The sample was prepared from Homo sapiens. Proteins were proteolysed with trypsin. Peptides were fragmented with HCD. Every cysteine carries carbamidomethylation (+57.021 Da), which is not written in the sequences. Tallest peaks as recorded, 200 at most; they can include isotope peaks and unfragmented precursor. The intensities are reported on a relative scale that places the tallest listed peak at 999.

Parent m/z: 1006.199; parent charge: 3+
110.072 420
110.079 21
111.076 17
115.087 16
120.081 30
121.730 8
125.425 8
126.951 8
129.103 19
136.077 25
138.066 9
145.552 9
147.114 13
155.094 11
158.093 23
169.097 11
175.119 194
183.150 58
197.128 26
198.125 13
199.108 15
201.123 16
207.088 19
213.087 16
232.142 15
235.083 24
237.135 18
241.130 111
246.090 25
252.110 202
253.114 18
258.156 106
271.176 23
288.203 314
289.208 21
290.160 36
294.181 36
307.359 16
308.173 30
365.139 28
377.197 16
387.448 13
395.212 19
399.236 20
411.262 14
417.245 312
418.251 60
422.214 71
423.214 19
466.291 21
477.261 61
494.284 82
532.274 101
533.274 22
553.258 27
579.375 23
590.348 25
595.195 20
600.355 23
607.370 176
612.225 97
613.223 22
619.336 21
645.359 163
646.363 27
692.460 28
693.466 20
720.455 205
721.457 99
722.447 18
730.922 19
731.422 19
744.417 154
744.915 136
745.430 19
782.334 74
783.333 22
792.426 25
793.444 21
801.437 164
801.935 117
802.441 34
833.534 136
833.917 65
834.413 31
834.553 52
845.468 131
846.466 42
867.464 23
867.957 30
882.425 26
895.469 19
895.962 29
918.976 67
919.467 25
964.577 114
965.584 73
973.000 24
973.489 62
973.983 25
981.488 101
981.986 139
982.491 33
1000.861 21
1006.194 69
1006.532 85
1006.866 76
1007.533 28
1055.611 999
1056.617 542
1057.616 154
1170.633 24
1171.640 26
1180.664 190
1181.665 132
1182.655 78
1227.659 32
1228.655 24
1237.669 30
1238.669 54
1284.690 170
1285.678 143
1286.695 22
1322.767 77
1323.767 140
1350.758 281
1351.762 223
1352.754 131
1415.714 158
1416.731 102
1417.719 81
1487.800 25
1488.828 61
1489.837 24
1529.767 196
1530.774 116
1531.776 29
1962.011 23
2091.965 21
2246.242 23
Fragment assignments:
- y1+, 175.119
- y2+, 288.203
- y3+, 417.245
- y4+, 532.274
- y5+, 645.359
- y6+, 744.417
- y7+, 845.468
- y9+, 1055.611
- y10+, 1170.633
- y11+, 1227.659
- y12+, 1284.690
- y13+, 1415.714
- y14+, 1529.767
- y15++, 833.917
- y17++, 918.976
- b2+, 258.156
- b3+, 395.212
- b4+, 494.284
- b5+, 607.370
- b6+, 720.455
- b7+, 833.534
- b8+, 964.577
- b10+, 1180.664
- b11+, 1237.669
- b11++, 619.336
- b12+, 1350.758
- b13+, 1487.800
- b14++, 801.437
- b16++, 895.469
- b18++, 981.488
- y1-NH3+, 158.093
- y2-NH3+, 271.176
- y3-H2O+, 399.236
- b2-NH3+, 241.130
- b3-H2O+, 377.197
- b4-NH3+, 477.261
- b5-NH3+, 590.348
- b14-H2O++, 792.426
- a4+, 466.291
- a5+, 579.375
- a6+, 692.460
- a12+, 1322.767
- precursor+++, 1006.194
- internal TV, 201.123
- internal DP, 213.087
- internal HV, 237.135
- internal NM, 246.090
- internal HN, 252.110
- internal GLH, 308.173
- internal PITV, 411.262
- internal GLHN, 422.214
- imm H, 110.072
- imm H isotope, 111.076
- internal HN isotope, 253.114
- y2+ isotope, 289.208
- y3+ isotope, 418.251
- internal GLHN isotope, 423.214
- y4+ isotope, 533.274
- y5+ isotope, 646.363
- a6+ isotope, 693.466
- b6+ isotope, 721.457
- b14++ isotope, 801.935
- b14++ 2nd isotope, 802.441
- y15++ isotope, 834.413
- y7+ isotope, 846.466
- b8+ isotope, 965.584
- b18++ isotope, 981.986
- b18++ 2nd isotope, 982.491
- precursor+++ isotope, 1006.532
- precursor+++ 2nd isotope, 1006.866
- y9+ isotope, 1056.617
- y9+ 2nd isotope, 1057.616
- y10+ isotope, 1171.640
- b10+ isotope, 1181.665
- y11+ isotope, 1228.655
- b12+ isotope, 1351.762
- b12+ 2nd isotope, 1352.754
- y14+ isotope, 1530.774
- y14+ 2nd isotope, 1531.776
Leading candidate: TRHVIILMTDGLHNMGGDPITVIDEIR [99%]
Modified residues: none; Molecular formula: C130H218N38O40S2; Calculated monoisotopic mass: 3015.5634 Da; Explained intensity: 80%; Bonds covered: 23 of 26; Protein: Complement factor B (CFB, P00751); Protein positions: 380-406; Precursor neutral mass: 3015.575 Da; Residues whose order the peaks leave open: T1-R2, T9-D10, P19-I20